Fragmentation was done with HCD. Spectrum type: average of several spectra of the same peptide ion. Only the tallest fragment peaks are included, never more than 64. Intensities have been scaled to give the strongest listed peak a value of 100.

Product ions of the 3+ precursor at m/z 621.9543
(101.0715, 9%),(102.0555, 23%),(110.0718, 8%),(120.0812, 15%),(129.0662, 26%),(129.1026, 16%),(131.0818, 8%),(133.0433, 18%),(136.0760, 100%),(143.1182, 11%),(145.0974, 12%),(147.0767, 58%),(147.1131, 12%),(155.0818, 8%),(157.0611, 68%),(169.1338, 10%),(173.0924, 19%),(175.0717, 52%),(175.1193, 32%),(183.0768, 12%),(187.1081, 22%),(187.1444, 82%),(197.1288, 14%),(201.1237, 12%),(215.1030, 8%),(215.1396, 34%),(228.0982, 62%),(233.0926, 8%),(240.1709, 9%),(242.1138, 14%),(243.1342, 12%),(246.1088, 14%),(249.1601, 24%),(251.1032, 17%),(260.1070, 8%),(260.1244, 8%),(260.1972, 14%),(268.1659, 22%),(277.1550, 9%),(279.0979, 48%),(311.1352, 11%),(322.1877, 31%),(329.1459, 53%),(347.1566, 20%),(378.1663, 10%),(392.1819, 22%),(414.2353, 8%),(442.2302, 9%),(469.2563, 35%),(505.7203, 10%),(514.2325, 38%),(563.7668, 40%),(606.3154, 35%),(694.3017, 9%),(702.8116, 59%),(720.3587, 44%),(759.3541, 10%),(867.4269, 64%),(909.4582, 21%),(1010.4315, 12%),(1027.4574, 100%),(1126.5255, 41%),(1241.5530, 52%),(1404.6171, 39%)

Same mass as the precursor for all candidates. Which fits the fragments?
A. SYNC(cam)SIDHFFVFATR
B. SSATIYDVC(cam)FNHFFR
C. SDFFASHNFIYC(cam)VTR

Answer: B
The matched b and y ions number 3 for A, 17 for B and 1 for C.

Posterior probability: 99%
Explained peaks: y1 = 175.1193, y2 = 322.1877, y3 = 469.2563, y4 = 606.3154, y5 = 720.3587, y6 = 867.4269, y7 = 1027.4574, y7^2 = 514.2325, y8 = 1126.5255, y8^2 = 563.7668, y9 = 1241.5530, y10 = 1404.6171, y10^2 = 702.8116, y11^2 = 759.3541, b2 = 175.0717, b3 = 246.1088, b4 = 347.1566, y7-NH3 = 1010.4315, y7-NH3^2 = 505.7203, y10-NH3^2 = 694.3017, b2-H2O = 157.0611, b3-H2O = 228.0982, b4-H2O = 329.1459, b5-H2O = 442.2302, a2 = 147.0767, internal AT-CO = 145.0974, internal AT-H2O = 155.0818, internal AT = 173.0924, internal DV-CO = 187.1081, internal TI-CO = 187.1444, internal TI-H2O = 197.1288, internal DV = 215.1030, internal TI = 215.1396, internal SAT-H2O = 242.1138, internal IY-CO = 249.1601, internal YD-CO = 251.1032, internal VC(cam) = 260.1070, internal SAT = 260.1244, internal IY = 277.1550, internal YD = 279.0979, internal YDV = 378.1663, internal IYD = 392.1819, Imm-H = 110.0718, Imm-F = 120.0812, Imm-C(cam) = 133.0433, Imm-Y = 136.0760